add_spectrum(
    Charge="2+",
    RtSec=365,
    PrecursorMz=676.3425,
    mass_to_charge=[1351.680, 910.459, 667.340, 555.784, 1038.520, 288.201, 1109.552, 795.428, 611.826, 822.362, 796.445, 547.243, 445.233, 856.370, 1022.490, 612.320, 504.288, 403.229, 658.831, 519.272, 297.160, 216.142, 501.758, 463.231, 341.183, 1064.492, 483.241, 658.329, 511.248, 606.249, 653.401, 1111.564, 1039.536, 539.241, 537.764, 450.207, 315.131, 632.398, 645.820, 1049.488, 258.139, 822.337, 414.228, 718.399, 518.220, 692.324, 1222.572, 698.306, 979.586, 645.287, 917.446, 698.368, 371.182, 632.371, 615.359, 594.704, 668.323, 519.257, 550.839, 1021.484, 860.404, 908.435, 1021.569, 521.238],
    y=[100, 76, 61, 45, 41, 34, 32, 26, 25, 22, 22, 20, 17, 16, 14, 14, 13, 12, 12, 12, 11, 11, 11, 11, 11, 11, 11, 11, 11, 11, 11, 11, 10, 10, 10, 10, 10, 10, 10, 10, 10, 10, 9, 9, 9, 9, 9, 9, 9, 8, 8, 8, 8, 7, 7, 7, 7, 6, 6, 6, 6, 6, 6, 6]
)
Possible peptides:
- EIAQDYKTDLR (confidence 0.99)
Mods: none
Formula: C58H94N16O21
Mass error: -5.5 ppm
Share of listed intensity explained: 46%
Cleavages seen: 8 of 10
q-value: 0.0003
Source protein: Histone H3 (PBK173_000013700, A0A113QJW2)
Protein positions: 74-84
Taxon: Plasmodium berghei
Observed mass: 1350.670 Da
Stretches of unproven order: K7-T8, L10-R11
Matched peaks: 288.201 = y2, 315.131 = int AQD, 403.229 = y3, 511.248 = y8-NH3++, 539.241 = b5-H2O, 611.826 = y10++, 632.371 = y5, 667.340 = precursor-H2O++, 795.428 = y6, 910.459 = y7, 1021.484 = y8-NH3, 1038.520 = y8, 1064.492 = b9, 1109.552 = y9, 1351.680 = precursor

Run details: Protease: trypsin.